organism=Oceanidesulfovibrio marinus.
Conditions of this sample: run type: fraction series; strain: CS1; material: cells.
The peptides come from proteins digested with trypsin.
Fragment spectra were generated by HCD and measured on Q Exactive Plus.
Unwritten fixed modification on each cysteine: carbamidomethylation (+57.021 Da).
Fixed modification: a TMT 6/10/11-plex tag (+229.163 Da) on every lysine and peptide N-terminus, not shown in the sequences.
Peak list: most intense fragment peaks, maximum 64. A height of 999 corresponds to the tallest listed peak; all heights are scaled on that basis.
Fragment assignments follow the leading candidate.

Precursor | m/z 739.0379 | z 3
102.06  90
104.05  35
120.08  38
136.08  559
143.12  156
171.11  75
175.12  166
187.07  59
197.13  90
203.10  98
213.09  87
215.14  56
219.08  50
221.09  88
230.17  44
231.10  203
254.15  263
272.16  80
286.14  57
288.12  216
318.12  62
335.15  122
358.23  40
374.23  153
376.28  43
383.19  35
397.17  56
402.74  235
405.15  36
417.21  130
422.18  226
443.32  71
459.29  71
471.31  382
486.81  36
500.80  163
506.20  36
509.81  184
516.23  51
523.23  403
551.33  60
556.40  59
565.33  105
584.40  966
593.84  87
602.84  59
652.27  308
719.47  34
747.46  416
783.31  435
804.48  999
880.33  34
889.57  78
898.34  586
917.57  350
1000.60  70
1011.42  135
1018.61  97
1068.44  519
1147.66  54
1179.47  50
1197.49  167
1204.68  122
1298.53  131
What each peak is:
* 175.12 = y1
* 335.15 = y2
* 422.18 = y3
* 523.23 = y4
* 652.27 = y5
* 783.31 = y6
* 898.34 = y7
* 1011.42 = y8
* 1068.44 = y9
* 1197.49 = y10
* 1298.53 = y11
* 358.23 = b2
* 471.31 = b3
* 584.40 = b4
* 747.46 = b5
* 804.48 = b6
* 917.57 = b7
* 1018.61 = b8
* 1147.66 = b9
* 1204.68 = b10
* 318.12 = y2-NH3
* 405.15 = y3-NH3
* 506.20 = y4-NH3
* 880.33 = y7-H2O
* 1179.47 = y10-H2O
* 1000.60 = b8-H2O
* 443.32 = a3
* 556.40 = a4
* 719.47 = a5
* 889.57 = a7
* 143.12 = int(GL-CO)
* 171.11 = int(GL)
* 187.07 = int(EG)
* 197.13 = int(LT-H2O)
* 203.10 = int(TE-CO)
* 213.09 = int(TE-H2O)
* 215.14 = int(LT)
* 221.09 = int(YG)
* 231.10 = int(TE)
* 254.15 = int(GLT-H2O)
* 272.16 = int(GLT)
* 286.14 = int(GLD)
* 288.12 = int(TEG)
* 102.06 = Imm-E
* 104.05 = Imm-M
* 136.08 = Imm-Y
* 230.17 = tag ion
Call: AGLIYGLTEGLDMETSCR (very strong, 99%)
Modified residues: only the fixed ones
Error: +2.5 ppm
Intensity explained: 86%
Cleavages seen: 16 of 17
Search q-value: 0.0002
Protein: Carbohydrate kinase family protein (DQK91_09390, A0A6P1ZHZ5)
Residues: 257-274
Protein's organism: Oceanidesulfovibrio marinus
Order not fixed by the main ion series: A1-G2